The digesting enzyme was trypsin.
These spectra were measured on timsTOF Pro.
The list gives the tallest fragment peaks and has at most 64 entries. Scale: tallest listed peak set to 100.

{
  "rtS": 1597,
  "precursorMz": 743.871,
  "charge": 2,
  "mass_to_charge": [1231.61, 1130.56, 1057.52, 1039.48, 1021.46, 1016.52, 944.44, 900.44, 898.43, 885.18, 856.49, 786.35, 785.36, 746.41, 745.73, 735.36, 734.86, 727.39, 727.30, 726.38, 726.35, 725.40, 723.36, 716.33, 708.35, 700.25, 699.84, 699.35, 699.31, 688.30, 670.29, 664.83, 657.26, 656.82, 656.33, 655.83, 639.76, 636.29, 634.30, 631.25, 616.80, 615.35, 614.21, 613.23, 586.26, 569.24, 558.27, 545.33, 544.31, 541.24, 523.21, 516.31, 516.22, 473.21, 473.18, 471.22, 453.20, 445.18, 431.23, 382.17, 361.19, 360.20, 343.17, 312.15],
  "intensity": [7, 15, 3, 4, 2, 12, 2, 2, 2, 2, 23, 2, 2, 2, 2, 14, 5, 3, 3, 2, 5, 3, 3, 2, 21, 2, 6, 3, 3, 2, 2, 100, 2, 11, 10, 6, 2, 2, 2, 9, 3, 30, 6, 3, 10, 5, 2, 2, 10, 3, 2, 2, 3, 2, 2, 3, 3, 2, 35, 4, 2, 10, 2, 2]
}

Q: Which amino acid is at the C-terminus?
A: Arginine, symbol R.

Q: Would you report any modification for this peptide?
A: Modified: yes (carbamidomethylation on C6).

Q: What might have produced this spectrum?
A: ASPTNC(+57.02)IQAIAANR 99%

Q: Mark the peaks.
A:
664.83 → y12++
431.23 → y4+
615.35 → y6+
856.49 → y8+
708.35 → y13++
1130.56 → y10+
735.36 → precursor-NH3++
1016.52 → y9+
544.31 → y5+
656.33 → y12-NH3++
360.20 → y3+
586.26 → internal PTNC(+57.02)I
631.25 → b6+
1231.61 → y11+
655.83 → y12-H2O++
699.84 → y13-NH3++
734.86 → precursor-H2O++
1039.48 → b10-NH3+
699.35 → y13-H2O++
471.22 → b5+
727.30 → b7-NH3+
516.22 → internal NC(+57.02)IQ
453.20 → b5-H2O+
613.23 → b6-H2O+
343.17 → y3-NH3+
473.18 → internal PTNC(+57.02)
726.38 → y7-NH3+

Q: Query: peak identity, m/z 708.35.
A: m/z 708.35 = y13++; the last 13 residues (SPTNCIQAIAANR), charge 2+.